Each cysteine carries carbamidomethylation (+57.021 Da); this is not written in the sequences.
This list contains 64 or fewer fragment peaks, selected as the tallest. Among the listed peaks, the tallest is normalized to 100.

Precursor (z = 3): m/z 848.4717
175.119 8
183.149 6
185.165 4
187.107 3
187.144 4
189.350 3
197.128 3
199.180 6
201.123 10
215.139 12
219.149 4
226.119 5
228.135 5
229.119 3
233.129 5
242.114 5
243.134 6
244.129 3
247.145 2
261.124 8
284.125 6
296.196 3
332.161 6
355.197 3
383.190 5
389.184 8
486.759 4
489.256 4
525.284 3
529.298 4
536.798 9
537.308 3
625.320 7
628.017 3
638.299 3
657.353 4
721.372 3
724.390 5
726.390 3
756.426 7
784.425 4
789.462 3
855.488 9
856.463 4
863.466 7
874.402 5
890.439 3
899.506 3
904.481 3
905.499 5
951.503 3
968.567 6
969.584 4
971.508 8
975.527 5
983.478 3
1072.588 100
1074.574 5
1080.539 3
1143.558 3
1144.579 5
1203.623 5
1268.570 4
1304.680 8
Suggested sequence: LSTNIQVVLLSATMPADVLEVTTK, probability 0.99
Molecular formula: C112H195N27O37S | Calculated monoisotopic mass: 2542.3928 Da | Precursor mass error: +0.2 ppm | Bonds covered: 12 of 23 | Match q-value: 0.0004 | Protein: RNA helicase (eif4a2, F1R166) | Taxon: Danio rerio | Neutral mass: 2542.393 Da | Order not shown by the fragments: L1-S2, T3-I5, L10-A12, V18-K24
Interpreted peaks: 201.123 (b2) | 215.139 (internal LE-28) | 228.135 (internal NI) | 229.119 (internal EV) | 243.134 (internal LE) | 284.125 (internal PAD) | 383.190 (internal PADV) | 529.298 (b5) | 536.798 (y10(2+)) | 625.320 (internal PADVLE) | 657.353 (b6) | 756.426 (b7) | 789.462 (y7) | 855.488 (b8) | 904.481 (y8) | 968.567 (b9) | 975.527 (y9) | 1072.588 (y10) | 1203.623 (y11) | 1304.680 (y12)

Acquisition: Sampled organism(s): Danio rerio. Recorded for this sample: material: regenerating mandible tissue. Digestion: trypsin. Which instrument? Q Exactive HF. Fragments with a clear isotope pattern were recalculated as singly charged ions.